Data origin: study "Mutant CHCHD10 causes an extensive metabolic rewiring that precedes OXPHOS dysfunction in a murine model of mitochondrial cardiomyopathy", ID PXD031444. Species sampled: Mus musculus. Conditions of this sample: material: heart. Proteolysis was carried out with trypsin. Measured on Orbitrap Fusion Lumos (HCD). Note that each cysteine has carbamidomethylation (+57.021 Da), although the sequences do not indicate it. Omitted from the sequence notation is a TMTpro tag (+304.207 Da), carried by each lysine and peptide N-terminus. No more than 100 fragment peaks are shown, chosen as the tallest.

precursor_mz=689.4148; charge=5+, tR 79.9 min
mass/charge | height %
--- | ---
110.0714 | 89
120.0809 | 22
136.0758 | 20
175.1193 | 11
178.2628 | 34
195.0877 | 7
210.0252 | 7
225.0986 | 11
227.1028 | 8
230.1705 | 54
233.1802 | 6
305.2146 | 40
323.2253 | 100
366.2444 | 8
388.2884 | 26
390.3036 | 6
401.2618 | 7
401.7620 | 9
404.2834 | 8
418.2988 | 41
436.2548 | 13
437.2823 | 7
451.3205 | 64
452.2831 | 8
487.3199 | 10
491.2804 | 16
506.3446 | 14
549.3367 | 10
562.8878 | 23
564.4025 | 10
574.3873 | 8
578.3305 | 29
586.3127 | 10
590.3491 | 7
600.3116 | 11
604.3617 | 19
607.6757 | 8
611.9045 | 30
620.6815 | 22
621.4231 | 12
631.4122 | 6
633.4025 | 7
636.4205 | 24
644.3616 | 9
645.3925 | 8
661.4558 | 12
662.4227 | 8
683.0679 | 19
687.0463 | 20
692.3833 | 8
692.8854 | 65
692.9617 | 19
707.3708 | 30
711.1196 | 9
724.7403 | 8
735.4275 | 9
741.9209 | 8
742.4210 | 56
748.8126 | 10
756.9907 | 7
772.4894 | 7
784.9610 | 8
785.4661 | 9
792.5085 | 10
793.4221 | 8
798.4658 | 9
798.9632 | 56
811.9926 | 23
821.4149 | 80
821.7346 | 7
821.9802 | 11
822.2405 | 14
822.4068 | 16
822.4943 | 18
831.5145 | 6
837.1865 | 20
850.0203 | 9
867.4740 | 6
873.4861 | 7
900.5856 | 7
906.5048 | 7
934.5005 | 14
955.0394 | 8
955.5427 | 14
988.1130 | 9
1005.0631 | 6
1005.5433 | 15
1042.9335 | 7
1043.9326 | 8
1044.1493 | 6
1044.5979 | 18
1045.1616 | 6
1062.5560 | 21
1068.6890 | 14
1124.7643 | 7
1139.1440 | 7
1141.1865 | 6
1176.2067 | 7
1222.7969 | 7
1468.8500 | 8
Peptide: LCENIAGHLKDAQLFIQKK
P(correct): 0.99
Formula: C131[13C]28H264N32[15N]8O40S
Error: +2.9 ppm
Intensity explained: 40%
Order taken from the database: Q17-K18
Assignments: y1 (451.3205), y3²⁺ (506.3446), y4 (1124.7643), y4²⁺ (562.8878), y5²⁺ (636.4205), y6²⁺ (692.9617), y7²⁺ (756.9907), y8²⁺ (792.5085), y9²⁺ (850.0203), y10³⁺ (711.1196), y11³⁺ (748.8126), y14³⁺ (837.1865), b1 (418.2988), b2 (578.3305), b3 (707.3708), b4 (821.4149), b5 (934.5005), b6 (1005.5433), b7 (1062.5560), b8²⁺ (600.3116), b11³⁺ (620.6815), b12³⁺ (644.3616), b13³⁺ (687.0463), b14³⁺ (724.7403), a1 (390.3036), a4 (793.4221), a5 (906.5048), immonium H (110.0714), immonium F (120.0809), whole tag (305.2146)